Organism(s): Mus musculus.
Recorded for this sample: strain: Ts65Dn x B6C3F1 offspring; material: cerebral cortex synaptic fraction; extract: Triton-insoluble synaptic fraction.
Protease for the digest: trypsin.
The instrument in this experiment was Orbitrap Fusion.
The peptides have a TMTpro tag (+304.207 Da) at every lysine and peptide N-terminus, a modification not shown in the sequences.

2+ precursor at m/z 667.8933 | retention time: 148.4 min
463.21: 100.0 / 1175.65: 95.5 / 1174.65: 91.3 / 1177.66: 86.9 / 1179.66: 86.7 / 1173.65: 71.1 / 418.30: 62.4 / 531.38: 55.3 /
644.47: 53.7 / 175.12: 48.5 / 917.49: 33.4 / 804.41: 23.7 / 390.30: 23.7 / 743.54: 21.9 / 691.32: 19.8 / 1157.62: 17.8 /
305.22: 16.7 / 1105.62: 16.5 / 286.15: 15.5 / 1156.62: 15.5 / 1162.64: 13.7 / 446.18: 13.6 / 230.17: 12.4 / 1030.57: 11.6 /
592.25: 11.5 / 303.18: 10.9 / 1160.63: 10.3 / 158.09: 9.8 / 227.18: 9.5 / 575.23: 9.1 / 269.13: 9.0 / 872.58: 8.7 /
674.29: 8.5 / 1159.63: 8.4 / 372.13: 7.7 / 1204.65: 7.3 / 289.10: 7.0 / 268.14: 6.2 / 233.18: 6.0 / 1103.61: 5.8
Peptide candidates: {"LIIVEGCQR": 0.99}
PTMs: only the fixed ones
Calculated monoisotopic mass: 1333.7712 Da
Mass error: +0.6 ppm
Observed mass: 1333.772 Da
Order not fixed by the main ion series: G6-C7
Peak labels:
- y1-NH3, 158.09
- y1, 175.12
- internal II, 227.18
- y2-NH3, 286.15
- internal GCQ, 289.10
- y2, 303.18
- cleaved tag, 305.22
- a1, 390.30
- b1, 418.30
- y4-NH3, 446.18
- y4, 463.21
- b2, 531.38
- y5-NH3, 575.23
- y5, 592.25
- b3, 644.47
- y6-NH3, 674.29
- y6, 691.32
- b4, 743.54
- y7, 804.41
- b5, 872.58
- y8, 917.49